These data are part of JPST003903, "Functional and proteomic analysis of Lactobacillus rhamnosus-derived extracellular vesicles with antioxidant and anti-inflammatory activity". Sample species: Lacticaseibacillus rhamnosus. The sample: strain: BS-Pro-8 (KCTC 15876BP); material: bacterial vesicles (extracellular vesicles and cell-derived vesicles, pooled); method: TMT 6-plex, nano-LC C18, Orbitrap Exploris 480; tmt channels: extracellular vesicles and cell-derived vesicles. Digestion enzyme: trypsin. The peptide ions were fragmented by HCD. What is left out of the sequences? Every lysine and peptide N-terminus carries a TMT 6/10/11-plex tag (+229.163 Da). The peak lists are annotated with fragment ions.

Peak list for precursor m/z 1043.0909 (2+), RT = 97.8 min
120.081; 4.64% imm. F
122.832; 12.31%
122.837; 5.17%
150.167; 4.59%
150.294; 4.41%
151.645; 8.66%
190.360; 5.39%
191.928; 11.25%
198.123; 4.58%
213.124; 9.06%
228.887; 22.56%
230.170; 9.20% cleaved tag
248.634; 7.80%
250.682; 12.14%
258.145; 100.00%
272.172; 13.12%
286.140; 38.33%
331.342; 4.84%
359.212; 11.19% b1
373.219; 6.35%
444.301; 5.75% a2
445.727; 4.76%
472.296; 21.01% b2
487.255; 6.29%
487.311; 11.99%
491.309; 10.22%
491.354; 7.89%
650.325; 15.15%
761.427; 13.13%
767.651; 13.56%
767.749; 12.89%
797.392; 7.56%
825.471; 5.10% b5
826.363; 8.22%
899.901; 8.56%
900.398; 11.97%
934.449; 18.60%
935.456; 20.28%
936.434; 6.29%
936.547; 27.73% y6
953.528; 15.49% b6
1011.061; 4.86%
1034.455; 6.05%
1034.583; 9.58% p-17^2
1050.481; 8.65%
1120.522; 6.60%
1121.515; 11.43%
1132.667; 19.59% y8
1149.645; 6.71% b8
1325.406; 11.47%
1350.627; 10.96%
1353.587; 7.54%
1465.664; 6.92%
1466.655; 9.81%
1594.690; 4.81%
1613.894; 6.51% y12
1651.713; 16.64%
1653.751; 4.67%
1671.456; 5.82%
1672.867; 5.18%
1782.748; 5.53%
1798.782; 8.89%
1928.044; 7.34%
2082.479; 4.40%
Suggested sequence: ELPQQQPVPTTFNK
Confidence: 0.90
Mods: only the fixed ones
Chemical formula: C89[13C]8H155N21[15N]2O27
Mass error: +0.0 ppm
Explained intensity: 19%
Bonds covered: 5 of 13
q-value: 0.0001
Stretches of unproven order: P3-Q5, P7-V8, P9-K14